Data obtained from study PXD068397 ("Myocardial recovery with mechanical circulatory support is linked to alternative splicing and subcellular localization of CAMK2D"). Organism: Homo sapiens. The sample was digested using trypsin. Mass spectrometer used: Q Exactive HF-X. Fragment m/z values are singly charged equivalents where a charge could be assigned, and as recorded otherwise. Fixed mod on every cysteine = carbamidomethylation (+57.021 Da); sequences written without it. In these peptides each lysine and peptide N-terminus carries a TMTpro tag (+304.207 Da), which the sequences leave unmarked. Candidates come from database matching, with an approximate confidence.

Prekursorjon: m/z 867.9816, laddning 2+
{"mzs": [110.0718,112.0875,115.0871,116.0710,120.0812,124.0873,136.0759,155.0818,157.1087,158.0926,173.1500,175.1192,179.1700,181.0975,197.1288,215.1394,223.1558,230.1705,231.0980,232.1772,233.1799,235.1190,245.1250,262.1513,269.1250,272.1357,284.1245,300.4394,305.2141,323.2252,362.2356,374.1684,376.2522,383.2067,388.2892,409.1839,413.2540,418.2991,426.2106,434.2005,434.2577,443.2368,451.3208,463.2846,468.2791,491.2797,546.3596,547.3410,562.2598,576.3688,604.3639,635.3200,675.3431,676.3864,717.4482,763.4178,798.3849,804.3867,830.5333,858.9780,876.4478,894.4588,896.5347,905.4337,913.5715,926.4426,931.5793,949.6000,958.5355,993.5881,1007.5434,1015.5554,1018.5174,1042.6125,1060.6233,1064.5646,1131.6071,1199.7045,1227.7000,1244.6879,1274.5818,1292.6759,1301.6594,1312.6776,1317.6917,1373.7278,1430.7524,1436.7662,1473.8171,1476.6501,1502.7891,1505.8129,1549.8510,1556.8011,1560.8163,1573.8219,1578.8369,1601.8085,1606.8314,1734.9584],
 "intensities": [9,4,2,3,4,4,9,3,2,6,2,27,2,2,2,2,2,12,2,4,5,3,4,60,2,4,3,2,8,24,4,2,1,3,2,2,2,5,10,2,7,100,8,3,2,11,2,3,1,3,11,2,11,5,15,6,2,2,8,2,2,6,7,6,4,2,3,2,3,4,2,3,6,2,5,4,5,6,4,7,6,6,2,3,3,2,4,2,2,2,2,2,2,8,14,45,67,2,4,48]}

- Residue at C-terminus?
  R = arginine.

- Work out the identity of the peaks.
  * 112.0875 = imm R-NH3
* 157.1087 = y1-H2O
* 158.0926 = y1-NH3
* 175.1192 = y1
* 245.1250 = y2-NH3
* 262.1513 = y2
* 305.2141 = intact tag
* 362.2356 = b1
* 434.2005 = y4
* 463.2846 = a2
* 491.2797 = b2
* 562.2598 = y5
* 576.3688 = a3
* 604.3639 = b3
* 675.3431 = y6
* 717.4482 = b4
* 804.3867 = y7
* 830.5333 = b5
* 858.9780 = precursor-H2O++
* 905.4337 = y8
* 913.5715 = b6-H2O
* 931.5793 = b6
* 1018.5174 = y9
* 1042.6125 = b7-H2O
* 1060.6233 = b7
* 1131.6071 = y10
* 1244.6879 = y11
* 1373.7278 = y12
* 1473.8171 = b11
* 1734.9584 = precursor

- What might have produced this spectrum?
  GEILLTELQGDSR
ID confidence: 99%
Not ruled out: none close

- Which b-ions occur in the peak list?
  b1, b2, b3, b4, b5, b6, b7 and b11.

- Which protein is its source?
  Serine/threonine-protein kinase N2 (PKN2, Q16513), residues 8 to 20.

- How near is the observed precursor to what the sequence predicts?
  We calculate m/z 867.9815, so the error is +0.1 ppm.